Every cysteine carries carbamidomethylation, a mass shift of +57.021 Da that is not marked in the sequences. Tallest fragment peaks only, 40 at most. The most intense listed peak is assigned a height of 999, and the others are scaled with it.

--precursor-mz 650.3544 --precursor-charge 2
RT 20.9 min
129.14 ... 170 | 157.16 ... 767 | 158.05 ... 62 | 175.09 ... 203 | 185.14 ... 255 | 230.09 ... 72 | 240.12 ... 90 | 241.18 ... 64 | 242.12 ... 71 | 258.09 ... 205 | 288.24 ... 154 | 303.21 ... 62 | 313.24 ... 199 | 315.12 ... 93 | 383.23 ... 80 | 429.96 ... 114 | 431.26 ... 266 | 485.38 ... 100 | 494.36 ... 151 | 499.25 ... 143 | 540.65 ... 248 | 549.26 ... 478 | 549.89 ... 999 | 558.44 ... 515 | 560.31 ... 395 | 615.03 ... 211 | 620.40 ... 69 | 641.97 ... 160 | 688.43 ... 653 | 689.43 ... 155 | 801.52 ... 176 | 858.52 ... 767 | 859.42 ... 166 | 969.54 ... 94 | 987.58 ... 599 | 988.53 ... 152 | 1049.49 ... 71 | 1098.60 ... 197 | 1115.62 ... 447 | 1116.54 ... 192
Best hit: AIQEGIKEQQR
ID confidence: near certain
Mods: none; Elemental formula: C54H94N18O19; Monoisotopic mass: 1298.6943 Da; Explained intensity: 69%; Protein's organism: Mycolicibacterium smegmatis; Neutral mass: 1298.694 Da
Fragment matches: 157.16 is a(2) or y(1)-H2O, 175.09 is y(1), 185.14 is b(2), 303.21 is y(2), 313.24 is b(3), 429.96 is y(7)++, 431.26 is y(3), 485.38 is y(8)-H2O++, 494.36 is y(8)++, 499.25 is b(5), 558.44 is y(9)++, 560.31 is y(4), 615.03 is y(10)++, 688.43 is y(5), 689.43 is y(5) M+1, 801.52 is y(6), 858.52 is y(7), 859.42 is y(7) M+1, 969.54 is y(8)-H2O or a(9), 987.58 is y(8), 988.53 is y(8) M+1, 1098.60 is y(9)-NH3, 1115.62 is y(9), 1116.54 is y(9) M+1

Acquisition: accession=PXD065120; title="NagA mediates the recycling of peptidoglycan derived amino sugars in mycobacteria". The biological source of the sample is Mycolicibacterium smegmatis. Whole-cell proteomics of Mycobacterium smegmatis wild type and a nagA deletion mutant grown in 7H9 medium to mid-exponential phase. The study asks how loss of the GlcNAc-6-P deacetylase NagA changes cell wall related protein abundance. The proteins underwent trypsin digestion. Mass spectrometer used: Orbitrap Fusion. The fragment scans are low resolution (about ±0.5 m/z).